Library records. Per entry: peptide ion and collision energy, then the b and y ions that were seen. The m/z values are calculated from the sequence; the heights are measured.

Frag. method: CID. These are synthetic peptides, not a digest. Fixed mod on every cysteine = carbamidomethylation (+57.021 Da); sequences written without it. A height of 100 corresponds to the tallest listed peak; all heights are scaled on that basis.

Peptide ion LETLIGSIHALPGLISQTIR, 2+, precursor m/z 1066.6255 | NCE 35
1) m/z=457.266, ab=2.0, ion=b4
2) m/z=570.350, ab=1.0, ion=b5
3) m/z=604.341, ab=6.0, ion=y5
4) m/z=651.874, ab=1.0, ion=b13²⁺
5) m/z=653.385, ab=2.0, ion=y12²⁺
6) m/z=714.403, ab=2.0, ion=b7
7) m/z=717.425, ab=6.0, ion=y6
8) m/z=753.444, ab=2.0, ion=y14²⁺
9) m/z=781.954, ab=7.0, ion=y15²⁺
10) m/z=827.487, ab=2.0, ion=b8
11) m/z=830.509, ab=1.0, ion=y7
12) m/z=838.496, ab=6.0, ion=y16²⁺
13) m/z=887.531, ab=3.0, ion=y8
14) m/z=895.038, ab=3.0, ion=y17²⁺
15) m/z=923.028, ab=2.0, ion=b18²⁺
16) m/z=945.562, ab=11.0, ion=y18²⁺
17) m/z=964.546, ab=14.0, ion=b9
18) m/z=979.570, ab=1.0, ion=b19²⁺
19) m/z=984.584, ab=100.0, ion=y9
20) m/z=1010.083, ab=2.0, ion=y19²⁺
21) m/z=1035.583, ab=33.0, ion=b10
22) m/z=1097.668, ab=30.0, ion=y10
23) m/z=1148.667, ab=49.0, ion=b11
24) m/z=1168.705, ab=28.0, ion=y11
25) m/z=1302.742, ab=1.0, ion=b13
26) m/z=1305.764, ab=46.0, ion=y12
27) m/z=1415.826, ab=3.0, ion=b14
28) m/z=1418.848, ab=6.0, ion=y13
29) m/z=1505.880, ab=3.0, ion=y14
30) m/z=1528.910, ab=3.0, ion=b15
31) m/z=1562.901, ab=13.0, ion=y15
32) m/z=1675.985, ab=3.0, ion=y16
33) m/z=1958.132, ab=1.0, ion=b19

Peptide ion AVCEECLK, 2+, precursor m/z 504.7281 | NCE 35
1) m/z=171.113, ab=8.0, ion=b2
2) m/z=331.143, ab=8.0, ion=b3
3) m/z=420.228, ab=100.0, ion=y3
4) m/z=460.186, ab=3.0, ion=b4
5) m/z=469.210, ab=5.0, ion=y7²⁺
6) m/z=549.270, ab=5.0, ion=y4
7) m/z=589.229, ab=2.0, ion=b5
8) m/z=678.313, ab=17.0, ion=y5
9) m/z=838.343, ab=53.0, ion=y6
10) m/z=862.343, ab=6.0, ion=b7

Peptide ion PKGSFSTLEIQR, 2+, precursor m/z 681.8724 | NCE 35
1) m/z=226.155, ab=13.0, ion=b2
2) m/z=283.176, ab=4.0, ion=b3
3) m/z=303.178, ab=4.0, ion=y2
4) m/z=370.208, ab=4.0, ion=b4
5) m/z=416.262, ab=14.0, ion=y3
6) m/z=517.277, ab=10.0, ion=b5
7) m/z=545.304, ab=14.0, ion=y4
8) m/z=604.309, ab=7.0, ion=b6
9) m/z=633.346, ab=57.0, ion=y11²⁺
10) m/z=658.388, ab=14.0, ion=y5
11) m/z=705.357, ab=4.0, ion=b7
12) m/z=759.436, ab=18.0, ion=y6
13) m/z=818.441, ab=9.0, ion=b8
14) m/z=846.468, ab=40.0, ion=y7
15) m/z=947.483, ab=12.0, ion=b9
16) m/z=993.536, ab=23.0, ion=y8
17) m/z=1060.567, ab=6.0, ion=b10
18) m/z=1080.568, ab=13.0, ion=y9
19) m/z=1137.590, ab=100.0, ion=y10
20) m/z=1188.626, ab=5.0, ion=b11
21) m/z=1265.685, ab=2.0, ion=y11

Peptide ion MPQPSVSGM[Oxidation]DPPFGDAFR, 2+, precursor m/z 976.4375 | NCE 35
1) m/z=357.159, ab=2.0, ion=b3
2) m/z=393.224, ab=4.0, ion=y3
3) m/z=565.273, ab=3.0, ion=y5
4) m/z=640.312, ab=4.0, ion=b6
5) m/z=727.344, ab=1.0, ion=b7
6) m/z=798.362, ab=15.0, ion=y15²⁺
7) m/z=809.394, ab=2.0, ion=y7
8) m/z=862.391, ab=3.0, ion=y16²⁺
9) m/z=906.447, ab=100.0, ion=y8
10) m/z=910.917, ab=6.0, ion=y17²⁺
11) m/z=931.401, ab=2.0, ion=b9
12) m/z=1021.474, ab=2.0, ion=y9
13) m/z=1046.428, ab=56.0, ion=b10
14) m/z=1168.509, ab=2.0, ion=y10
15) m/z=1225.531, ab=4.0, ion=y11
16) m/z=1312.563, ab=10.0, ion=y12
17) m/z=1387.602, ab=1.0, ion=b13
18) m/z=1411.631, ab=1.0, ion=y13
19) m/z=1559.651, ab=2.0, ion=b15
20) m/z=1595.716, ab=11.0, ion=y15